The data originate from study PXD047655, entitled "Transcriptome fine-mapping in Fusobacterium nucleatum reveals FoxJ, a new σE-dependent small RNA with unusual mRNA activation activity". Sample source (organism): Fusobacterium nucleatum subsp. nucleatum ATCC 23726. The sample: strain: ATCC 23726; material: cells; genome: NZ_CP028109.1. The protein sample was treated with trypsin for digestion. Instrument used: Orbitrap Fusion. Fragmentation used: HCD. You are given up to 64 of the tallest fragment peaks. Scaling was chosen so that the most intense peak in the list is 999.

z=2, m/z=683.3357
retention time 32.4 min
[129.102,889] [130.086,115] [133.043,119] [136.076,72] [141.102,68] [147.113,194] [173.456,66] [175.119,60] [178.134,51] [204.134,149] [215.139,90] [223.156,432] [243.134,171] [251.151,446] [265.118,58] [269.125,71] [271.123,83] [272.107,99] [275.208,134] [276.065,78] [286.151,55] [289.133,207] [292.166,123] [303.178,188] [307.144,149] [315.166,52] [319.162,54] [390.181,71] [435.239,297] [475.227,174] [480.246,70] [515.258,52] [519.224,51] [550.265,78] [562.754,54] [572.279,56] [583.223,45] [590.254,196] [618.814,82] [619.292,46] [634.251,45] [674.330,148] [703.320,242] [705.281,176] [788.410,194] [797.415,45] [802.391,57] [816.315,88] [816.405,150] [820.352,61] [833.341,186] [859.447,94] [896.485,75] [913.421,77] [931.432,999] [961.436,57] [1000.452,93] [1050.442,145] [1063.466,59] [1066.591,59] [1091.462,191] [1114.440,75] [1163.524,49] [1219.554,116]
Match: ERTGAGMLDC(cam)KK [near certain, 99%]
Modifications: carbamidomethylation on C10
Elemental formula: C54H96N18O19S2
Calculated monoisotopic mass: 1364.6541 Da
Mass error: +2.0 ppm
Intensity explained: 48%
Backbone bonds with an ion: 9 of 11
Source protein: Elongation factor Ts (tsf, Q8R600)
Position in protein: 14-25
Order taken from the database: T3-A5
Peaks accounted for: 129.102 y1-H2O | 130.086 y1-NH3 | 133.043 imm C(cam) | 147.113 y1 | 269.125 b2-NH3 | 275.208 y2 | 286.151 b2 | 435.239 y3 | 515.258 b5 | 550.265 y4 | 572.279 b6 | 618.814 y11 2+ | 674.330 parent-H2O 2+ | 703.320 b7 | 788.410 a8 | 816.405 b8 | 913.421 b9-H2O | 931.432 b9 | 1063.466 a10 | 1091.462 b10 | 1219.554 b11